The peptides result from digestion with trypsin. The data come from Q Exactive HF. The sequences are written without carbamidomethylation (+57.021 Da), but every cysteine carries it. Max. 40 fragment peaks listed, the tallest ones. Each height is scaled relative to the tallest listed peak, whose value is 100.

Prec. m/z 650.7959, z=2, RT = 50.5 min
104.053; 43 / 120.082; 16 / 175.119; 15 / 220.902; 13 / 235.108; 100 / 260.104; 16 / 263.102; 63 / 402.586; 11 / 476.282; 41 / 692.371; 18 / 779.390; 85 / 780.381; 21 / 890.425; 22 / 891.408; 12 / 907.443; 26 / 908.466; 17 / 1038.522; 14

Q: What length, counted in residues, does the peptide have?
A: It contains 11 residues.

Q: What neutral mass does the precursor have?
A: 1299.577 Da, from (m/z − 1.00728) × 2.

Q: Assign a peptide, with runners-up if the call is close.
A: DFMQSTDSTIR
Reliability: 0.99
Not ruled out: none in contention

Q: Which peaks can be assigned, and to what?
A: 175.119: y1; 476.282: y4; 779.390: y7; 907.443: y8; 263.102: b2; 890.425: y8-NH3; 235.108: a2; 260.104: internal-MQ; 104.053: M immonium; 120.082: F immonium

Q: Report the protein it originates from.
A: Sugar ABC transporter, permease protein (SP_0847, A0A0H2UPL3), residues 162 to 172.

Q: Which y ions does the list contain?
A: y1, y4, y7 and y8.

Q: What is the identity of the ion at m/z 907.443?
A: The peak at m/z 907.443 comes from y8, that is, the last 8 residues (QSTDSTIR), charge 1+.

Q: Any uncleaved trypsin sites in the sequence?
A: No missed cleavages.